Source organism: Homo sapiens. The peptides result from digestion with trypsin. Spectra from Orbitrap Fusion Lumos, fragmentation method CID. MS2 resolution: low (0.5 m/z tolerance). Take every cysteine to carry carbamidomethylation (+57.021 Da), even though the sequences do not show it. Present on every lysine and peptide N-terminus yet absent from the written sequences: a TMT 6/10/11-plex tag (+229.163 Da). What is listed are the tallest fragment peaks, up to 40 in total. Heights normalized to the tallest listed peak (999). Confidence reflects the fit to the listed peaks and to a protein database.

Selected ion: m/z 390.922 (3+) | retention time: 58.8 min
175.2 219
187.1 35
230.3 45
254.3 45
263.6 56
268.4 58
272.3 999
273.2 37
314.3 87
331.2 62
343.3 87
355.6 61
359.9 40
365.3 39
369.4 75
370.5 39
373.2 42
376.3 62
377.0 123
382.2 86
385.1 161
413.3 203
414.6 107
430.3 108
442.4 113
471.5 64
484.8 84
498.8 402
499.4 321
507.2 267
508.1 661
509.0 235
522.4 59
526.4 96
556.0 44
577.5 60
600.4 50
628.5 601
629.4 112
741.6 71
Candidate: LVGEIVRR
ID confidence: very high, 99%
Elemental formula: C49[13C]4H96N15[15N]O13 | Calculated mass: 1169.7447 Da | Share of listed intensity explained: 57% | Bonds covered: 6 of 7 | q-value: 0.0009 | Protein match: Nucleoside diphosphate kinase 3 (NME3, Q13232) | Residues whose order the peaks leave open: G3-E4
Interpreted peaks:
175.2,y(1)
272.3,y(4)^2
314.3,y(2)-NH3
331.2,y(2)
343.3,b(1)
365.3,y(6)^2
385.1,p-H2O^3
413.3,y(3)-NH3
414.6,y(7)^2
430.3,y(3)
442.4,b(2)
498.8,b(7)^2
526.4,y(4)-NH3
628.5,b(4)
629.4,b(4) iso1
741.6,b(5)